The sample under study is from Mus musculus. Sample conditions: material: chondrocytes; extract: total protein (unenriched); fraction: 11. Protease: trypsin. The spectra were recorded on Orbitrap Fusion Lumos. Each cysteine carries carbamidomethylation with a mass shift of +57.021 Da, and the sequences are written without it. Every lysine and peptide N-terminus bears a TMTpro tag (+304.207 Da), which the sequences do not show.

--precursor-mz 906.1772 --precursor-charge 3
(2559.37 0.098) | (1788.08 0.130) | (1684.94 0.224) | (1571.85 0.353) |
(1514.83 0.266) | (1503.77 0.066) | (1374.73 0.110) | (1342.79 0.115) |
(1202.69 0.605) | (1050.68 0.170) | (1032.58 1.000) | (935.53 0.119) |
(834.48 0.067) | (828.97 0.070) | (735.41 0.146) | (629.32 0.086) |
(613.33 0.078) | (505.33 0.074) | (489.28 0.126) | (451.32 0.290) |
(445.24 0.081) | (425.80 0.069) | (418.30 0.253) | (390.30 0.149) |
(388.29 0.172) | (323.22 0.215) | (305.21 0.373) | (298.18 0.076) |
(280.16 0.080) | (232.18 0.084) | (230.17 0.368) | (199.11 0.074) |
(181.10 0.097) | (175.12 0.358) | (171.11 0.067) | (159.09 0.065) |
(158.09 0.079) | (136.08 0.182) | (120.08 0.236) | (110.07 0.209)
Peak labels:
m/z 175.12: y1 +R
m/z 489.28: y5
m/z 735.41: y7 +FV
m/z 834.48: y8 +V
m/z 935.53: y9 +T
m/z 1032.58: y10 +P
m/z 1202.69: y12 +GI
m/z 1374.73: y14 +GD
m/z 1503.77: y15 +E
m/z 418.30: b1 +I
m/z 425.80: b2++ +K
m/z 1050.68: b4 +AE
m/z 1342.79: b6 +YE
m/z 1514.83: b8 +GD
m/z 1571.85: b9 +G
m/z 1684.94: b10 +I
m/z 158.09: y1-NH3
m/z 390.30: a1
m/z 171.11: int. GI
m/z 181.10: int. PT-H2O
m/z 199.11: int. PT
m/z 280.16: int. PTV-H2O
m/z 298.18: int. PTV
m/z 445.24: int. PTVF
m/z 120.08: immonium F
m/z 136.08: immonium Y
m/z 305.21: whole tag
Top candidate: IKAEYEGDGIPTVFVSVAGR - 99%
Monoisotopic mass: 2715.5093 Da; Intensity explained: 74%; Protein: Bifunctional phosphoribosylaminoimidazole carboxylase/phosphoribosylaminoimidazole succinocarboxamide synthetase (Paics, Q9DCL9); Organism: Mus musculus